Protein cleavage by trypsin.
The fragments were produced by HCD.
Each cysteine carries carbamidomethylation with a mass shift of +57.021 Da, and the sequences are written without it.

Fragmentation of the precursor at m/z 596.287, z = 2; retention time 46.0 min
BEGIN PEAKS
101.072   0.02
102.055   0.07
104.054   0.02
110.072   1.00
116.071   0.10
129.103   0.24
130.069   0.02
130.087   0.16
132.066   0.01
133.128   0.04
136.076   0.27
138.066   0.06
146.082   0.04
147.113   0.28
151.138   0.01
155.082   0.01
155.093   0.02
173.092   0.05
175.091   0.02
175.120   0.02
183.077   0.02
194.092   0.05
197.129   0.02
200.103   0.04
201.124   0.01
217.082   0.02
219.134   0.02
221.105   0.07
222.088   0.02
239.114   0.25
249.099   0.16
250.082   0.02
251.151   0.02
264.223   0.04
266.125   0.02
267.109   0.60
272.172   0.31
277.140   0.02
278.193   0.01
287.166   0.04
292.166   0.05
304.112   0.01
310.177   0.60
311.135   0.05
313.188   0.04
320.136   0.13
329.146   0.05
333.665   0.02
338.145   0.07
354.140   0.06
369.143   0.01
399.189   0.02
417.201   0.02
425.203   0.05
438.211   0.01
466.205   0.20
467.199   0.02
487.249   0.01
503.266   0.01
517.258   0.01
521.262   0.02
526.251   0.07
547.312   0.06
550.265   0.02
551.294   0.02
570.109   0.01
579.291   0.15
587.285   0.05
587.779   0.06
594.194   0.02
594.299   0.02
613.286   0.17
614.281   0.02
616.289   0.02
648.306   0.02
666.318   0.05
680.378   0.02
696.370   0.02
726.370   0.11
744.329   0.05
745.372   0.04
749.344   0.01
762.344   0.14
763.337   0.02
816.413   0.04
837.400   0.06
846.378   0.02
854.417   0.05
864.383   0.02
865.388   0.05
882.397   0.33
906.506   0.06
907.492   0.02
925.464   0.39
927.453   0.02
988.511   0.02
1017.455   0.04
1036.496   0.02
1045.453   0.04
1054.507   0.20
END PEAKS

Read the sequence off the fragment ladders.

With a charge of 2+, the precursor at m/z 596.287 amounts to 1190.559 Da as a neutral molecule.

The y ions, taken from the C-terminus, build up from water plus a proton (19.018):
y1 147.113: +128.095 = K
y2 310.177: +163.064 = Y
y3 425.203: +115.026 = D
y4 526.251: +101.048 = T
y5 613.286: +87.035 = S
y6 726.370: +113.084 = L/I
y8 925.464: +199.094 = possibly A + Q
y9 1054.507: +129.043 = E
From the end of the y ladder to the whole peptide (MH+): 137.06 = H

Starting from a proton (1.007), the b series reads from the N-terminus:
b2 267.109: +266.102 = possibly E + H
b3 338.145: +71.036 = A
b4 466.205: +128.060 = Q
b5 579.291: +113.086 = L/I
b6 666.318: +87.027 = S
b8 882.397: +216.079 = possibly D + T, or E + S
b9 1045.453: +163.056 = Y
How far from the last b ion to MH+ minus water? 128.10 = K

The peptide in the match is HEAQLSTDYK, at 1190.557 Da by calculation. The masses do not tell L from I, so that choice is not read from the ladders.

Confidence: 0.99
Matched peaks: y1+ at 147.113, y2+ at 310.177, y3+ at 425.203, y4+ at 526.251, y5+ at 613.286, y6+ at 726.370, y8+ at 925.464, y9+ at 1054.507, b2+ at 267.109, b3+ at 338.145, b4+ at 466.205, b5+ at 579.291, b6+ at 666.318, b6++ at 333.665, b8+ at 882.397, b9+ at 1045.453, y1-H2O+ at 129.103, y1-NH3+ at 130.087, y2-H2O+ at 292.166, y7-NH3+ at 837.400, y9-H2O+ at 1036.496, b2-H2O+ at 249.099, b3-H2O+ at 320.136, b6-H2O+ at 648.306, b8-H2O+ at 864.383, a2+ at 239.114, a4+ at 438.211, a5+ at 551.294, precursor-H2O++ at 587.285, precursor-NH3++ at 587.779, internal AQ at 200.103, internal LS at 201.124, internal TD at 217.082, internal STD at 304.112, internal EAQ-H2O at 311.135, internal AQL at 313.188, internal EAQ at 329.146, internal LSTD at 417.201, Imm-Q at 101.072, Imm-E at 102.055, Imm-H at 110.072, Imm-Y at 136.076